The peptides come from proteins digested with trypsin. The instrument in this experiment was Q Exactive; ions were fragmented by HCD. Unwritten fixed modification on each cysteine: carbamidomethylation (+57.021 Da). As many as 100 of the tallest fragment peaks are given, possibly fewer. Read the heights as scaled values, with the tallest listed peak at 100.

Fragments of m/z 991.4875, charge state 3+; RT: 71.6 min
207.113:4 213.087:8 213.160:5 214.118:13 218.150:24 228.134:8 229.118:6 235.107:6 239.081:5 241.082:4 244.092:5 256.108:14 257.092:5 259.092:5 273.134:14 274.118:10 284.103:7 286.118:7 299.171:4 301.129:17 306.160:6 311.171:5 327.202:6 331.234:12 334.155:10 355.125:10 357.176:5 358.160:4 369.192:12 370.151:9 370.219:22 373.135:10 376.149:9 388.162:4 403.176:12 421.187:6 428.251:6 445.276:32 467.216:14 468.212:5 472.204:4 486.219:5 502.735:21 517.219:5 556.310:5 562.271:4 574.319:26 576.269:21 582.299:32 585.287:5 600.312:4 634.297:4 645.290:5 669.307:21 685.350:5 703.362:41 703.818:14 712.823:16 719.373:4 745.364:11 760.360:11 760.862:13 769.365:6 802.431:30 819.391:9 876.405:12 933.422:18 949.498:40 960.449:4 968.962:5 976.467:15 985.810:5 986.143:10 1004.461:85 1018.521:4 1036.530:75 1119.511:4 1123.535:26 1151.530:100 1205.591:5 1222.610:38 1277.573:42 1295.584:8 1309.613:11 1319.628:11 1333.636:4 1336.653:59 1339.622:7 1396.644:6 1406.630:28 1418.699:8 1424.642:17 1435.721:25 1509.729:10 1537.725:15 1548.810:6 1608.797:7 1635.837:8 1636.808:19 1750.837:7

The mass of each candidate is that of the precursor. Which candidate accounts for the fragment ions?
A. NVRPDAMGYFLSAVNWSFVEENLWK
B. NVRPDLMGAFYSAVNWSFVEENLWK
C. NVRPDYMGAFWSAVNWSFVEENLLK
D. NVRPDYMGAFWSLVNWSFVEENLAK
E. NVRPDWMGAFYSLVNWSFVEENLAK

D

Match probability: 0.99
Fragment annotation: 207.113 int(SF-CO), 213.087 int(PD), 213.160 int(LV), 214.118 b2+, 218.150 y2+, 228.134 int(NL), 229.118 int(VE), 235.107 int(SF), 241.082 int(EE-H2O), 244.092 int(EN), 256.108 int(WS-H2O), 259.092 int(EE), 273.134 int(NW-CO), 274.118 int(WS), 299.171 int(NLA), 301.129 int(NW), 306.160 int(FW-CO), 327.202 int(LVN), 331.234 y3+, 334.155 int(FW), 355.125 int(EEN-H2O), 357.176 int(ENL), 358.160 int(VEE), 370.151 int(NWS-H2O), 370.219 b3+, 373.135 int(EEN), 376.149 int(PDY), 388.162 int(NWS), 403.176 int(FWS-H2O), 421.187 int(FWS), 428.251 y4-NH3+, 445.276 y4+, 467.216 b8++, 472.204 int(VEEN), 486.219 int(EENL), 502.735 b9++, 556.310 y5-H2O+, 574.319 y5+, 576.269 b10++, 582.299 b5+, 669.307 b11++, 685.350 y6-H2O+, 703.362 y6+, 703.818 b12-H2O++, 712.823 b12++, 745.364 b6+, 760.360 b13-H2O++, 760.862 b13-H2O++ iso1, 769.365 b13++, 802.431 y7+, 876.405 b7+, 933.422 b8+, 949.498 y8+, 960.449 b16-NH3++, 968.962 b16++, 976.467 a9+, 985.810 parent-NH3+++, 986.143 parent-NH3+++ iso1, 1004.461 b9+, 1018.521 y9-H2O+, 1036.530 y9+, 1123.535 a10+, 1151.530 b10+, 1205.591 y10-NH3+, 1222.610 y10+, 1319.628 y11-NH3+, 1336.653 y11+, 1396.644 a12+, 1406.630 b12-H2O+, 1418.699 y12-NH3+, 1424.642 b12+, 1435.721 y12+, 1509.729 a13+, 1537.725 b13+, 1548.810 y13+, 1635.837 y14+, 1750.837 b15+